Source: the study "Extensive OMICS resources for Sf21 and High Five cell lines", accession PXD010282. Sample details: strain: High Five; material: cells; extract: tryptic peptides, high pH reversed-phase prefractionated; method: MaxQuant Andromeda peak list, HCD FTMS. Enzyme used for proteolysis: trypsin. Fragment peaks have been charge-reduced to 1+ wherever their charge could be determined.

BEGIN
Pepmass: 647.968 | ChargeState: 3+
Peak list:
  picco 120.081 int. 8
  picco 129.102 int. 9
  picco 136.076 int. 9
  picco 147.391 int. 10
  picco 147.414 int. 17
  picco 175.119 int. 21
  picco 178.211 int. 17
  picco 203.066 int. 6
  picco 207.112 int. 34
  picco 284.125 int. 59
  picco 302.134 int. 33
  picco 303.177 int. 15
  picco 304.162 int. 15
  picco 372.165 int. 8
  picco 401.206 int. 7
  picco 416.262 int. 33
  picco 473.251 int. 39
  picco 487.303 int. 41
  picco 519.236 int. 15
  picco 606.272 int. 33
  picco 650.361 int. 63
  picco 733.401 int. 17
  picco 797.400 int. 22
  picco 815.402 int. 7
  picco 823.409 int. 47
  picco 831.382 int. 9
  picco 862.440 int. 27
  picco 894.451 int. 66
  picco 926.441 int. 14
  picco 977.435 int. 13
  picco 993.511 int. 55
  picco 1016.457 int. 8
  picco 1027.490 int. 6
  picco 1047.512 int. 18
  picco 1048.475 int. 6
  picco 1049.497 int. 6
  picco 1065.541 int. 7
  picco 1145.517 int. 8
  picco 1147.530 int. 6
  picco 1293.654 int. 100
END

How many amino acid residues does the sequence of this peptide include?
Residues: 16.

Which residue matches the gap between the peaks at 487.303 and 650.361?
The interval measures 163.058 and matches tyrosine (Y), residue mass 163.063.

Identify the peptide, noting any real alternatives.
SFFHSPQGQEM(ox)YALQR 99%

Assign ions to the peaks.
y5 (650.361) | y4 (487.303) | a2 (207.112) | y3 (416.262) | b5 (606.272) | y7-CH4SO (862.440) | y6 (797.400) | y1 (175.119) | y6-CH4SO (733.401) | y2 (303.177) | b4 (519.236) | y7 (926.441) | b7 (831.382) | imm(Y) (136.076) | b9 (1016.457) | b10 (1145.517) | imm(F) (120.081) | int. FHS (372.165)

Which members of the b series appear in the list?
b4, b5, b7, b9 and b10.

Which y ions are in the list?
y1, y2, y3, y4, y5, y6 and y7.

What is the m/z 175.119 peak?
The annotation at m/z 175.119 is y1, which stands for the last residue (R), charge 1+.